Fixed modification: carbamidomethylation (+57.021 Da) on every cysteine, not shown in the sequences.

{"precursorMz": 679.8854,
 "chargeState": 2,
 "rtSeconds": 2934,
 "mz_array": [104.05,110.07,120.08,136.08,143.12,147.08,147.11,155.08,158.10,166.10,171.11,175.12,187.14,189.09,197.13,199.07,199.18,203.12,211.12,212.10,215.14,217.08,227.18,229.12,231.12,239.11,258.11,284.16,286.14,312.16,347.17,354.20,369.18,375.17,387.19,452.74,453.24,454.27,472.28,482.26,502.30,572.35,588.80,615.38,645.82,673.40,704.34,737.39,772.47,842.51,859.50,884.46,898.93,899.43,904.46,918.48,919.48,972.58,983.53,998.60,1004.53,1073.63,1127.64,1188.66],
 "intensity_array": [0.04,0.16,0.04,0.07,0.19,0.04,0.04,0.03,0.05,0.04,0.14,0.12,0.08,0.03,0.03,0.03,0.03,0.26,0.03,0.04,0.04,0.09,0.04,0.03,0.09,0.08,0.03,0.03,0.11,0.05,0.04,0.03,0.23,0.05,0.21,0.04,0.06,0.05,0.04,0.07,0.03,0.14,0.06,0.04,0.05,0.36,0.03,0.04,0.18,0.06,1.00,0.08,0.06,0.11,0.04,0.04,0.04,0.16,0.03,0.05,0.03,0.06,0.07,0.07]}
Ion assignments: 175.12 -> y1, 572.35 -> y5, 673.40 -> y6, 772.47 -> y7, 859.50 -> y8, 972.58 -> y9, 1073.63 -> y10, 1188.66 -> y11, 171.11 -> b2, 286.14 -> b3, 387.19 -> b4, 369.18 -> b4-H2O, 482.26 -> b5-H2O, 143.12 -> a2, 187.14 -> internal TI-CO, 189.09 -> internal DT-CO, 197.13 -> internal TI-H2O, 199.07 -> internal DT-H2O, 199.18 -> internal IL-CO, 215.14 -> internal TI, 217.08 -> internal DT, 227.18 -> internal IL, 229.12 -> internal LD
Assignment: GLDTISVTGNILR
Confidence in the match: high
Other possibilities: none found
Mods: none
Elemental formula: C58H103N17O20
Monoisotopic mass: 1357.7565 Da
Precursor error: -0.2 ppm
Intensity explained: 60%
Cleavages seen: 8 of 12
Measured neutral mass: 1357.756 Da
Residues the ladder does not order: G1-L2, G9-L12
Apparently also in the isolation window: MVEGVNILANAVK (2+, m/z 679.38): 147.11 -> y1, 231.12 -> b2, 502.30 -> y5, 615.38 -> y6, 842.51 -> y8, 998.60 -> y10, 1127.64 -> y11

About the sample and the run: Sampled organism(s): Cupriavidus necator H16. Cleavage enzyme: trypsin. Which instrument and fragmentation? Q Exactive HF and HCD.